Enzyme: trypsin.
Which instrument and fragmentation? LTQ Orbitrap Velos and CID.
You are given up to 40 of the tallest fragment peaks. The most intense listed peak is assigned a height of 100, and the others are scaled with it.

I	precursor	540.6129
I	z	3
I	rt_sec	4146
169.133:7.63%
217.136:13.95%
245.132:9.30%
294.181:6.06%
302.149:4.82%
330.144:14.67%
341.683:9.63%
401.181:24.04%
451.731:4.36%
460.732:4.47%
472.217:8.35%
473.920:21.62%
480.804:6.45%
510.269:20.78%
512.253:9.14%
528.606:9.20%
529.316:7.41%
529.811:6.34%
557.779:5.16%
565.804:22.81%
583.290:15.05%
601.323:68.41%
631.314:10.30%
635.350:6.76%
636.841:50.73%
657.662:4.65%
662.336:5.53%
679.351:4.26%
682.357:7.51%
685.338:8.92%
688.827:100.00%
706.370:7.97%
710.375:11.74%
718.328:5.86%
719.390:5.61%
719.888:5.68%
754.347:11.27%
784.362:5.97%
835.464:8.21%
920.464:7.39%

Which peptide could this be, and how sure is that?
{"EAFAAHPTLVAYAMK": 0.99}

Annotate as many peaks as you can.
601.323 y11^2; 636.841 y12^2; 401.181 b4-18; 565.804 y10^2; 473.920 y13^3; 510.269 b10-18^2; 583.290 y5; 330.144 b3-18; 710.375 y13^2; 341.683 y6^2; 512.253 y4; 472.217 b5-18; 682.357 y6; 920.464 b9-18; 460.732 b9-18^2